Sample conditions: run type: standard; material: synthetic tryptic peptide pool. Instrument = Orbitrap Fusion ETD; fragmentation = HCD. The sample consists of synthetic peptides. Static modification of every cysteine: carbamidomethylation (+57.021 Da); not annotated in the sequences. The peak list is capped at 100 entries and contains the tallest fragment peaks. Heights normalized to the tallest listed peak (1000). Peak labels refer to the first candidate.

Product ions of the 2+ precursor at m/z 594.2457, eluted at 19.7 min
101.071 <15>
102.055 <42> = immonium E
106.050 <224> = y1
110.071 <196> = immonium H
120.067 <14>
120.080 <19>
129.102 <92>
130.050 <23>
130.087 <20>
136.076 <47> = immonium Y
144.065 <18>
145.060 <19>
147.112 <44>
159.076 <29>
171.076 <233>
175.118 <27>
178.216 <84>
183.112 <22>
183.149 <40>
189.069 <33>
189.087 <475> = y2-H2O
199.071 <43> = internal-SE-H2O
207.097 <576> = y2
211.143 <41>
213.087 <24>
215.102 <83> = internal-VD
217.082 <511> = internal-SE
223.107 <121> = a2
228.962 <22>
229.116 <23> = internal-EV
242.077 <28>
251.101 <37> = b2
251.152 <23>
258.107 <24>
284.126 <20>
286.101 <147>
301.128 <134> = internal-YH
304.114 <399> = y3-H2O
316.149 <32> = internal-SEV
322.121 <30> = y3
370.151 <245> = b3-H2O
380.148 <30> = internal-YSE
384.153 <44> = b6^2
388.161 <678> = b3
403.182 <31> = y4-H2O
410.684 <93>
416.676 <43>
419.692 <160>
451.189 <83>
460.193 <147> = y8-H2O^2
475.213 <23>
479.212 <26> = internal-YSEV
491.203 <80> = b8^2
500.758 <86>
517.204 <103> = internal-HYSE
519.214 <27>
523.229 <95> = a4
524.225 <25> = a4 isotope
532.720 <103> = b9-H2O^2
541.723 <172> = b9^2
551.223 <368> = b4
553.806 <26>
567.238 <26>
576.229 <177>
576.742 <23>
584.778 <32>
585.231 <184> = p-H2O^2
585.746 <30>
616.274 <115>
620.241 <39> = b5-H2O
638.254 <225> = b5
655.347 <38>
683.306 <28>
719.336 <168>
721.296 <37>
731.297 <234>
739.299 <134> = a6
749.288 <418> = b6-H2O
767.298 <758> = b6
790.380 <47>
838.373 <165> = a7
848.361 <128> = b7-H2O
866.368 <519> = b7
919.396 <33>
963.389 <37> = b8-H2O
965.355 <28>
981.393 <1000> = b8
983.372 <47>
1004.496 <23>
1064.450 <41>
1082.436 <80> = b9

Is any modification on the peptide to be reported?
No, none.

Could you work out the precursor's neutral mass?
In daltons, 1186.477, from (m/z − 1.00728) × 2.

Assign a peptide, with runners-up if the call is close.
- SYHYSEVDTS, probability 0.99

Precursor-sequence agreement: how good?
The error is -0.8 ppm relative to the theoretical m/z of 594.2462.